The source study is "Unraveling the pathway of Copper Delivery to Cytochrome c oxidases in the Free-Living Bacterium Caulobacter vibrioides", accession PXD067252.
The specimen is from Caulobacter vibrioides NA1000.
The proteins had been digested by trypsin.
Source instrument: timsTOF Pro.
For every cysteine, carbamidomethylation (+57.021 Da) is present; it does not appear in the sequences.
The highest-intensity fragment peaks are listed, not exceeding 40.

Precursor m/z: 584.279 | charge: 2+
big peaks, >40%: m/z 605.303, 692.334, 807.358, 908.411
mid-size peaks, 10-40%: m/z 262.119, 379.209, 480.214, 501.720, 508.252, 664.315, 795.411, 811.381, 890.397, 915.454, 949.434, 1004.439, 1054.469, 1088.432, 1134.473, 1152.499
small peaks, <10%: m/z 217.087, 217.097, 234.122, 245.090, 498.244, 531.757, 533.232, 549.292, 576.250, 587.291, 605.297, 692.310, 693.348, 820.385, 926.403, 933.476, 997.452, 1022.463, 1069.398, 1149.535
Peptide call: IGADFDKSVES, probability 99%
Mods: none
Chemical formula: C50H78N12O20
Monoisotopic mass: 1166.5455 Da
Matched intensity: 26%
Protein: Elongation factor G (fusA, B8H414)
Residues: 140-150
Taxon: Caulobacter vibrioides
Neutral mass: 1166.543 Da
Residues the ladder does not order: K7-V9
Fragment ions:
  531.76 b10 2+
  549.29 y5
  664.32 y6
  811.38 y7
  908.41 y8-H2O
  915.45 b9-H2O
  926.40 y8
  933.48 b9
  997.45 y9
  1054.47 y10